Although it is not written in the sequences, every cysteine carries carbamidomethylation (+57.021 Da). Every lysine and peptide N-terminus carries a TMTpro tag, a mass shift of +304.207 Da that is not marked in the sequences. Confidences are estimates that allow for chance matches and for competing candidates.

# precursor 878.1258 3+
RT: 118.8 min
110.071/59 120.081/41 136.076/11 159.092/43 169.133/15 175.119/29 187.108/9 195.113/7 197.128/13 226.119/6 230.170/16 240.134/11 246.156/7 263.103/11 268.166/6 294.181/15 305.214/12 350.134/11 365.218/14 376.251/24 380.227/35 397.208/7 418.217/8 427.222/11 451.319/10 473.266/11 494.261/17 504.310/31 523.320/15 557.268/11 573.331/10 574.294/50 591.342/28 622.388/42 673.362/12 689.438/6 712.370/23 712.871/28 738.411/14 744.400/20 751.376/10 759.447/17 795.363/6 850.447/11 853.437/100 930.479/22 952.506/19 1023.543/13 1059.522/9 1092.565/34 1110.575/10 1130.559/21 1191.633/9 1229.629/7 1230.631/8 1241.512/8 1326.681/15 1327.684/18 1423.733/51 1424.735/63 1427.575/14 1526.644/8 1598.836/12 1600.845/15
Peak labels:
- y1 +R, 175.119
- y5, 574.294
- y6 +V, 673.362
- y7 +A, 744.400
- y8 +W, 930.479
- y9 +E, 1059.522
- y10 +A, 1130.559
- y11 +V, 1229.629
- y12 +P, 1326.681
- y13 +P, 1423.733
- y13^2, 712.370
- b1 +A, 376.251
- b2 +Q, 504.310
- b3 +S, 591.342
- b4 +F, 738.411
- b5 +D, 853.437
- b6 +V, 952.506
- b7 +A, 1023.543
- b8 +S, 1110.575
- y5-17, 557.268
- b3-18, 573.331
- b8-18, 1092.565
- b9-18, 1191.633
- int VP-28, 169.133
- int SV, 187.108
- int PP, 195.113
- int VP, 197.128
- int PQ, 226.119
- int FD, 263.103
- int PVA, 268.166
- int VPP, 294.181
- int SFD, 350.134
- int PPVA, 365.218
- int PVAE, 397.208
- int PPVAE, 494.261
- imm(F), 120.081
- imm(W), 159.092
- tag ion, 305.214
- y13^2 isotope, 712.871
- y11 isotope, 1230.631
- y12 isotope, 1327.684
- y13 isotope, 1424.735
Proposed peptide: AQSFDVASVPPVAEWAVPQSSR
Posterior probability: 0.99
Elemental formula: C112[13C]7H183N29[15N]2O36 | Precursor mass error: -2.3 ppm | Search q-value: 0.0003 | Protein match: Intersectin-1 (ITSN1, Q15811) | Protein's organism: Homo sapiens | Observed mass: 2631.356 Da | Order taken from the database: P18-S21
Further peaks fit a co-eluting peptide: AFVHWYVGEGMEEGEFSEAR [z=3] - y2 246.156, b2 523.320, b3 622.388, b4 759.447, y7 795.363, y11 1241.512, y13 1427.575, y14 1526.644

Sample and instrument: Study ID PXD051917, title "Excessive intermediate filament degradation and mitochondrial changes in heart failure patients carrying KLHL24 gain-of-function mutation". Taxon: Homo sapiens. Proteins were digested with trypsin. Spectra from Orbitrap Exploris 480, fragmentation method HCD.